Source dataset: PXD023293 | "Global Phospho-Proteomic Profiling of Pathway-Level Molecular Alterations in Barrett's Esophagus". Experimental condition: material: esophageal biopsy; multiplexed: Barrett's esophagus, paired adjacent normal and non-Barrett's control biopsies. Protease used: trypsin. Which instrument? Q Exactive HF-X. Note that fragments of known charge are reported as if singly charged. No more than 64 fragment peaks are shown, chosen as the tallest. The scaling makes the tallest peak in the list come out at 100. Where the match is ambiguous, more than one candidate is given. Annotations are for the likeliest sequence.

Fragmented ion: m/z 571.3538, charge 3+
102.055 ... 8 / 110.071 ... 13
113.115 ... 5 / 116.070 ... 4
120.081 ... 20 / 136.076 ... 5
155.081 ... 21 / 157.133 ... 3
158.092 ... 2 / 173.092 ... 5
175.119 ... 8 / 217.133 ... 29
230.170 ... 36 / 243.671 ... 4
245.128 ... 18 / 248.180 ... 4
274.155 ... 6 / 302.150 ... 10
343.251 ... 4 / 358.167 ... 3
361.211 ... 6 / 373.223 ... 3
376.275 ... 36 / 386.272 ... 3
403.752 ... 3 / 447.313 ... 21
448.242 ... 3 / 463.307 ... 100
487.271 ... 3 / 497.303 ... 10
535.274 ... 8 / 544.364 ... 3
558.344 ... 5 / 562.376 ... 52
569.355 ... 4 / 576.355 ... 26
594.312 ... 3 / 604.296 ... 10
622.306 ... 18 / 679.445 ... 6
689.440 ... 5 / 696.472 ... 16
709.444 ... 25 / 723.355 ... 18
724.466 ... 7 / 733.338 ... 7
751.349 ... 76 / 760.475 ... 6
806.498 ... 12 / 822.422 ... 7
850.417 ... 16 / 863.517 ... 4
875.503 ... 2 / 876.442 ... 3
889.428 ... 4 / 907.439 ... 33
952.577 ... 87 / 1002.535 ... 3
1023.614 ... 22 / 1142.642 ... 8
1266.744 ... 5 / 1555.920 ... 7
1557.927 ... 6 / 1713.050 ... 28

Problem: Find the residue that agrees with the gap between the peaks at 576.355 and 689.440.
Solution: A difference of 113.085 is observed; it matches leucine or isoleucine (L/I), residue mass 113.084.

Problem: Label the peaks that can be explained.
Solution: y1 = 376.275 | y2 = 447.313 | y3 = 576.355 | y4 = 689.440 | y5 = 760.475 | y6 = 875.503 | b1 = 386.272 | b4 = 724.466 | b6 = 952.577 | b7 = 1023.614 | y3-H2O = 558.344 | b2-NH3 = 497.303 | a4 = 696.472 | imm(E) = 102.055 | cleaved tag = 230.170

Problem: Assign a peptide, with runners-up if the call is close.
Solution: [TMT6plex]-RQPILDAIEAK[TMT6plex] - secure

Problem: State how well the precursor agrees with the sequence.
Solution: From the calculated m/z, 571.3539, an error of -0.1 ppm follows.

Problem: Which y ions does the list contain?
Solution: y1, y2, y3, y4, y5 and y6.